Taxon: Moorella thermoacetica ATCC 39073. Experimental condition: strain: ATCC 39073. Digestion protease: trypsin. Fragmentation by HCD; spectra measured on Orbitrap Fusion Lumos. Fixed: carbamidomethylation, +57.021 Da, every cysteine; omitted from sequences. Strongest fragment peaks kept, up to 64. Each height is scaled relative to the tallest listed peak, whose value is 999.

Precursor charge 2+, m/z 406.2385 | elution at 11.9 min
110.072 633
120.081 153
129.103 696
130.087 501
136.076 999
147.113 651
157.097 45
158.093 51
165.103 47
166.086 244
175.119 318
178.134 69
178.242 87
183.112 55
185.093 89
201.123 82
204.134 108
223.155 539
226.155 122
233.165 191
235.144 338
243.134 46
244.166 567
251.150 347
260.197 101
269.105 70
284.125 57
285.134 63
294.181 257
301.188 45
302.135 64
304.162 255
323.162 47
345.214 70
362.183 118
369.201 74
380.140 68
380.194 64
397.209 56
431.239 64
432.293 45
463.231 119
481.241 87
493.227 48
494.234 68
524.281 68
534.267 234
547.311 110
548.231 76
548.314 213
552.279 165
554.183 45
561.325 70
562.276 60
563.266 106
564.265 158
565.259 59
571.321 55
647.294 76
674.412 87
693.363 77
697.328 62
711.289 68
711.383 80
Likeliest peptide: HIETALK
Match confidence: near certain, 99%
Other contenders: none in contention
Calculated mass: 810.4600 Da
Precursor error: +3.1 ppm
Cleavages seen: 6 of 6
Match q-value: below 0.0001
Order not fixed by the main ion series: none
Peak annotations: 147.113 (y1); 260.197 (y2); 561.325 (y5); 674.412 (y6); 251.150 (b2); 380.194 (b3); 481.241 (b4); 552.279 (b5); 129.103 (y1-H2O); 130.087 (y1-NH3); 362.183 (b3-H2O); 463.231 (b4-H2O); 534.267 (b5-H2O); 223.155 (a2); 524.281 (a5); 284.125 (int ETA-H2O); 302.135 (int ETA); 110.072 (H immonium)